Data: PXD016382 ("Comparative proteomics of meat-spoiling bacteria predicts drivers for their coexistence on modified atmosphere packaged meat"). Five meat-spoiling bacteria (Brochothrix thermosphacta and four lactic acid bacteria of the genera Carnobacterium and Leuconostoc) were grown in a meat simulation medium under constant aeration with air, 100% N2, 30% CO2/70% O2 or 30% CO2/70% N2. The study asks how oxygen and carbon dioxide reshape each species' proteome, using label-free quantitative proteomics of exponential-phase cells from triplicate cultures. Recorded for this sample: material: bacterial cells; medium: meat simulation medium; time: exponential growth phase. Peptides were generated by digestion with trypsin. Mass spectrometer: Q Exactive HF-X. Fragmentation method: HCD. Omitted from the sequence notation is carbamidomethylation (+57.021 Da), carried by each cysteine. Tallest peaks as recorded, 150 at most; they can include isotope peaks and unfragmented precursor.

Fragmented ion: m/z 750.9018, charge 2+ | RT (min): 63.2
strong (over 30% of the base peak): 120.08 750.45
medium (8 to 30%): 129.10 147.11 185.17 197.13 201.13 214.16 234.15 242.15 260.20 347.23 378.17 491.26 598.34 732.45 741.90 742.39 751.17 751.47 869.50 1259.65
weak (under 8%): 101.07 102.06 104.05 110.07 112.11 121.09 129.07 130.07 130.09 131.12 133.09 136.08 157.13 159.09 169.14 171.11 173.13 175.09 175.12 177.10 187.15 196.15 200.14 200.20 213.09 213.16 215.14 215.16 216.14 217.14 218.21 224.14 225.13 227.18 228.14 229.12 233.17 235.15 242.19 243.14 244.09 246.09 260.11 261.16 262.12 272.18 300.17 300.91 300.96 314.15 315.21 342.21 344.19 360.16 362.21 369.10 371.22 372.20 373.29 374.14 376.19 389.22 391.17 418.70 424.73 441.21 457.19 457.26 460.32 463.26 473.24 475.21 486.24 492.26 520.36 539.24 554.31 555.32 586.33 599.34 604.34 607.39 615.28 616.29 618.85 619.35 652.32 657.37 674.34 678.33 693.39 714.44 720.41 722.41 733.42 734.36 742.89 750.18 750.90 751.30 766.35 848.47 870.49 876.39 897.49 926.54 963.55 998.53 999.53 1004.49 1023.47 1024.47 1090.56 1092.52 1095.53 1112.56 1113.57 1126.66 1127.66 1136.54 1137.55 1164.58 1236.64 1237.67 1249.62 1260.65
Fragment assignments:
147.11,y1+
234.15,y2+
347.23,y3+
460.32,y4+
607.39,y5+
722.41,y6+
869.50,y7+
998.53,y8+
1112.56,y9+
1259.65,y10+
242.15,b2+
389.22,b3+
129.10,y1-H2O+
130.09,y1-NH3+
216.14,y2-H2O+
491.26,y8-NH3++
224.14,b2-H2O+
225.13,b2-NH3+
371.22,b3-H2O+
372.20,b3-NH3+
486.24,b4-NH3+
615.28,b5-NH3+
876.39,b7-H2O+
1023.47,b8-H2O+
1136.54,b9-H2O+
101.07,a1+
214.16,a2+
741.90,p-H2O++
750.90,p++
173.13,int IS-CO
201.13,int IS
227.18,int LI
233.17,int LF-CO
244.09,int NE
261.16,int LF
262.12,int FN
376.19,int DFL
391.17,int FNE
102.06,imm. E
120.08,imm. F
121.09,imm. F isotope
215.16,a2+ isotope
235.15,y2+ isotope
616.29,b5-NH3+ isotope
742.39,p-H2O++ isotope
742.89,p-H2O++ 2nd isotope
999.53,y8+ isotope
1024.47,b8-H2O+ isotope
1113.57,y9+ isotope
1137.55,b9-H2O+ isotope
1260.65,y10+ isotope
Proposed peptides: {"QLFNEFDFLISK": "99%"}
Molecular formula: C72H105N15O20 | Error: +15.3 ppm | Bond coverage: 10 of 11 | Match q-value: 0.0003